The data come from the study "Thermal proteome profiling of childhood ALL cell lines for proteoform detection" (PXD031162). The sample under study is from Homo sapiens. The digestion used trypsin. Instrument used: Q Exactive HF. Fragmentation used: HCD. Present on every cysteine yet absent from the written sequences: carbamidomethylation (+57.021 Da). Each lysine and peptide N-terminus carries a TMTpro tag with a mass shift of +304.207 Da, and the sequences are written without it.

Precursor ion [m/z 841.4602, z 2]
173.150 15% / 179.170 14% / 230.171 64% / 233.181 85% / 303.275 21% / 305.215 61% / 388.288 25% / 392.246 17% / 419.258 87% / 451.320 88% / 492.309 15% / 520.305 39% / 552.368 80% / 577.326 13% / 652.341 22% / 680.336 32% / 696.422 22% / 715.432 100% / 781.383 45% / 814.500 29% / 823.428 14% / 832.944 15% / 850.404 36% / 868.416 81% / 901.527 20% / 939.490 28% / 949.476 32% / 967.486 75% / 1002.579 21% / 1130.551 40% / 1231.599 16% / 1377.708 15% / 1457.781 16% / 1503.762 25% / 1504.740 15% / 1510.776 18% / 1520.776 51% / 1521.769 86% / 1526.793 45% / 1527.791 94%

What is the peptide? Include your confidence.
  NTCTSVYTK (prob. 99%)

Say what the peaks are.
m/z 305.215: intact tag
m/z 419.258: b(1)
m/z 451.320: y(1)
m/z 492.309: a(2)
m/z 520.305: b(2)
m/z 552.368: y(2)
m/z 652.341: a(3)
m/z 680.336: b(3)
m/z 715.432: y(3)
m/z 781.383: b(4)
m/z 814.500: y(4)
m/z 832.944: p-NH3 2+
m/z 850.404: b(5)-H2O
m/z 868.416: b(5)
m/z 901.527: y(5)
m/z 939.490: a(6)
m/z 949.476: b(6)-H2O
m/z 967.486: b(6)
m/z 1002.579: y(6)
m/z 1130.551: b(7)
m/z 1231.599: b(8)

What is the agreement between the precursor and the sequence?
The m/z calculates to 841.4574, so the error is +3.4 ppm.

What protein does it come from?
DNA-dependent protein kinase catalytic subunit (PRKDC, P78527), residues 109 to 117.

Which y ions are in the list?
y1, y2, y3, y4, y5 and y6.